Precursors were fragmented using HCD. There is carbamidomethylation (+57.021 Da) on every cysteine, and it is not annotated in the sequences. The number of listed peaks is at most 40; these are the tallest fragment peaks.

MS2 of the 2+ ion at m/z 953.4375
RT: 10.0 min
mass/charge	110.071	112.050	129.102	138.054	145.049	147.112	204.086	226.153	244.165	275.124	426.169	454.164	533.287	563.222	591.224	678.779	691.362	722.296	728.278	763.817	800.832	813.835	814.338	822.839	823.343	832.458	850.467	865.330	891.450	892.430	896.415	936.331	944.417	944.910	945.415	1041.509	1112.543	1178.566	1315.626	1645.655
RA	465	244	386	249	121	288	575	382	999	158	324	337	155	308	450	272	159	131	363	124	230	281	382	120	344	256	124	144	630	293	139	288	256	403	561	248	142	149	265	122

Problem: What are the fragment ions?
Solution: y1 = 147.112, y2 = 244.165, y5 = 533.287, y7 = 691.362, y10 = 1041.509, y11 = 1178.566, y12 = 1315.626, b4 = 454.164, b5 = 591.224, b6 = 728.278, b7 = 865.330, y1-H2O = 129.102, y2-H2O = 226.153, b12-NH3(2+) = 678.779, b13-NH3(2+) = 722.296, b15-NH3 = 1645.655, b15-H2O(2+) = 822.839, b15-NH3(2+) = 823.343, a4 = 426.169, parent-H2O(2+) = 944.417, parent-NH3(2+) = 944.910, int(HH) = 275.124, imm(H) = 110.071, parent-NH3(2+) iso1 = 945.415

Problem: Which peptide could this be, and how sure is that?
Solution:
1. DSNHHHHHNVSASTTPK, confident